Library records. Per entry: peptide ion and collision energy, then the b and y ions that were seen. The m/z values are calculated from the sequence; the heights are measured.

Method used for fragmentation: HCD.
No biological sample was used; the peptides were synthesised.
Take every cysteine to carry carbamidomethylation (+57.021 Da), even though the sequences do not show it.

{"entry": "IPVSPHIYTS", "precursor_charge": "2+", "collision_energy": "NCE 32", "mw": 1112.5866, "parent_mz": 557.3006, "mz_values": [106.050, 207.098, 211.144, 310.213, 316.182, 370.161, 372.724, 397.245, 454.255, 483.245, 500.759, 620.304, 631.356, 717.357, 744.440, 804.389, 903.457, 907.504, 1000.510], "intensity_values": [7, 41, 24, 6, 70, 10, 16, 5, 5, 8, 100, 25, 84, 33, 17, 51, 38, 8, 43], "assignment": ["y1", "y2", "b2", "b3", "b6^2", "y3", "b7^2", "b4", "b8^2", "y4", "y9^2", "y5", "b6", "y6", "b7", "y7", "y8", "b8", "y9"]}

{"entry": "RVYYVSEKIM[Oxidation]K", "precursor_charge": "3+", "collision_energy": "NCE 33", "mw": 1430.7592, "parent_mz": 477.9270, "mz_values": [147.113, 256.177, 268.167, 294.148, 376.205, 407.232, 419.240, 535.327, 569.816, 582.303, 643.334, 664.370, 681.372, 751.402, 768.404, 850.470, 897.446, 1025.542], "intensity_values": [8, 7, 2, 19, 5, 10, 73, 9, 2, 100, 1, 7, 16, 29, 5, 4, 9, 3], "assignment": ["y1", "b2", "y4^2", "y2", "y6^2", "y3", "b3", "y4", "b9^2", "b4", "b10^2", "y5", "b5", "y6", "b6", "y7", "b7", "b8"]}

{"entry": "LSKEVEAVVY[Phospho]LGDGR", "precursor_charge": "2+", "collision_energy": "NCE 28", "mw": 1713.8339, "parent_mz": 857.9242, "mz_values": [175.119, 232.140, 329.218, 404.189, 458.261, 517.273, 557.329, 686.372, 757.409, 757.866, 760.303, 801.382, 856.477, 859.371, 955.546, 958.439, 1029.476, 1158.519, 1198.576, 1257.588, 1386.630, 1483.708], "intensity_values": [8, 71, 12, 26, 56, 23, 46, 27, 33, 60, 51, 21, 36, 100, 19, 86, 81, 73, 17, 74, 36, 8], "assignment": ["y1", "y2", "b3", "y4", "b4", "y5", "b5", "b6", "b7", "y13^2", "y6", "y14^2", "b8", "y7", "b9", "y8", "y9", "y10", "b10", "y11", "y12", "b13"]}

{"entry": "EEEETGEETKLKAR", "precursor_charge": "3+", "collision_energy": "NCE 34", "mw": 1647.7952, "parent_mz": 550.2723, "mz_values": [175.119, 246.156, 259.092, 308.219, 358.742, 374.251, 388.135, 423.264, 487.335, 487.785, 516.296, 566.820, 615.430, 631.341, 695.862, 716.478, 760.384, 845.520, 974.563, 1031.584, 1132.632], "intensity_values": [10, 7, 18, 2, 9, 12, 2, 10, 15, 10, 81, 100, 9, 39, 42, 11, 5, 8, 2, 5, 3], "assignment": ["y1", "y2", "b2", "y5^2", "y6^2", "y3", "b3", "y7^2", "y4", "y8^2", "y9^2", "y10^2", "y5", "y11^2", "y12^2", "y6", "y13^2", "y7", "y8", "y9", "y10"]}

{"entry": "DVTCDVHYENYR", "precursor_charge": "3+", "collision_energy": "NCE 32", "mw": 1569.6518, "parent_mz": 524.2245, "mz_values": [175.119, 215.103, 316.150, 338.182, 441.199, 452.225, 476.181, 490.733, 548.246, 581.268, 628.262, 678.786, 744.331, 881.390, 980.458, 1095.485], "intensity_values": [5, 21, 3, 2, 29, 7, 2, 15, 13, 16, 41, 100, 44, 33, 8, 11], "assignment": ["y1", "b2", "b3", "y2", "y6^2", "y3", "b4", "y7^2", "y8^2", "y4", "y9^2", "y10^2", "y5", "y6", "y7", "y8"]}

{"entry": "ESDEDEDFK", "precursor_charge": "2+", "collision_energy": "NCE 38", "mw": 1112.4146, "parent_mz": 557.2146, "mz_values": [147.113, 217.082, 294.181, 409.208, 538.251, 653.278, 782.320, 897.347], "intensity_values": [100, 21, 77, 20, 23, 46, 19, 25], "assignment": ["y1", "b2", "y2", "y3", "y4", "y5", "y6", "y7"]}